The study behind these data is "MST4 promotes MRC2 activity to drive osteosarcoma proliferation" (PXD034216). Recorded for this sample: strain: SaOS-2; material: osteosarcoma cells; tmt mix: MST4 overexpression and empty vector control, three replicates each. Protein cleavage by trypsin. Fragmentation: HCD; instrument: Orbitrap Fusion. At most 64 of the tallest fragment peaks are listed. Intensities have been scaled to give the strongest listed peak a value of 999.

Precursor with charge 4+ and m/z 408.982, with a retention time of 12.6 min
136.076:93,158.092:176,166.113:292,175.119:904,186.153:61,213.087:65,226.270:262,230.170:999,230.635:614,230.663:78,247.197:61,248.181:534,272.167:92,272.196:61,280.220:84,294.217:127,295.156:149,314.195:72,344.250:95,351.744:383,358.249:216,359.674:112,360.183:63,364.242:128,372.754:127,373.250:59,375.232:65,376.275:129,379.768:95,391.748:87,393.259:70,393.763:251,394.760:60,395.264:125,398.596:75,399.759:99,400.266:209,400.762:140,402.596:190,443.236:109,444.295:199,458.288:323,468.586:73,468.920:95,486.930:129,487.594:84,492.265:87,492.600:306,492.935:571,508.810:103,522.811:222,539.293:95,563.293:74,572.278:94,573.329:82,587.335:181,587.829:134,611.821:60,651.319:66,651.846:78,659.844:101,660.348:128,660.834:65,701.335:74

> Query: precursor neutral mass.
Neutral mass = 4 × (m/z − 1.00728) = 1631.899 Da.

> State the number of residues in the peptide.
The peptide is 9 residues long.

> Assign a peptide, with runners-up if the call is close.
[TMT6plex]-K[TMT6plex]QAEEEERR - 0.99

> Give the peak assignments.
y1-NH3 (158.09), y2++ (166.11), y1 (175.12), intact tag (230.17), y3++ (230.64), b1++ (294.22), y4++ (295.16), y2-NH3 (314.20), b2++ (358.25), y5++ (359.67), b3++ (393.76), y3-NH3 (443.24), b4++ (458.29), b8+++ (486.93), b5++ (522.81), y4-NH3 (572.28), b6++ (587.34), b7++ (651.85), y5-NH3 (701.34)

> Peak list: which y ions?
y1, y2, y3, y4 and y5.

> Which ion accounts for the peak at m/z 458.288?
Peak m/z 458.288 -> b4++: the first 4 residues (KQAE), charge 2+.